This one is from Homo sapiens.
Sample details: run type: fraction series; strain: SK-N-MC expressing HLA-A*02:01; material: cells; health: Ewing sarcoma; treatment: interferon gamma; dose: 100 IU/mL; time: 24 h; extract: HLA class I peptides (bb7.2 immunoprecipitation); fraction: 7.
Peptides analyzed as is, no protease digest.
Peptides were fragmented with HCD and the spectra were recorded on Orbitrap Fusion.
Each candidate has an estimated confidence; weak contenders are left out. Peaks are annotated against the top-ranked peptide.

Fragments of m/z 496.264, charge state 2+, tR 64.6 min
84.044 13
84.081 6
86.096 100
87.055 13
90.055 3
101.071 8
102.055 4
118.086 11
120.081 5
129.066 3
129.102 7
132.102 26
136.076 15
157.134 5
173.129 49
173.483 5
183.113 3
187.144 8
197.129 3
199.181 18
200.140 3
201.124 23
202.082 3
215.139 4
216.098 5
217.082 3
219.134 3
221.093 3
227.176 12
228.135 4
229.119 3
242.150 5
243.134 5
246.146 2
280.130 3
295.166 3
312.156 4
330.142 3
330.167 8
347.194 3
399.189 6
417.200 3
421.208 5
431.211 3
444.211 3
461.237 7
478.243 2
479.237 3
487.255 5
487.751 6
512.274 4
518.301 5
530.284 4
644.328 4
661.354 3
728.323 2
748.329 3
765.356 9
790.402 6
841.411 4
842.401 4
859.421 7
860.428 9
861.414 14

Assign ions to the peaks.
- 132.102: y1 +L
- 246.146: y2 +N
- 765.356: y7
- 227.176: b2 +LL
- 518.301: b5 +YGA
- 860.428: b8 +NNN
- 228.135: y2-H2O
- 229.119: y2-NH3
- 748.329: y7-NH3
- 861.414: y8-NH3
- 199.181: a2
- 487.751: parent-NH3 2+
- 101.071: internal GA-CO
- 129.066: internal GA
- 221.093: internal YG
- 86.096: Imm-L/I
- 87.055: Imm-N
- 136.076: Imm-Y

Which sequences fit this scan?
LLYGANNNL [0.95]

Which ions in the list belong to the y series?
y1, y2 and y7.

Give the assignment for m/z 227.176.
m/z 227.176 is due to b2, that is, the first 2 residues (LL), charge 1+.

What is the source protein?
Probable UDP-sugar transporter protein SLC35A4 (SLC35A4, Q96G79), residues 94 to 102.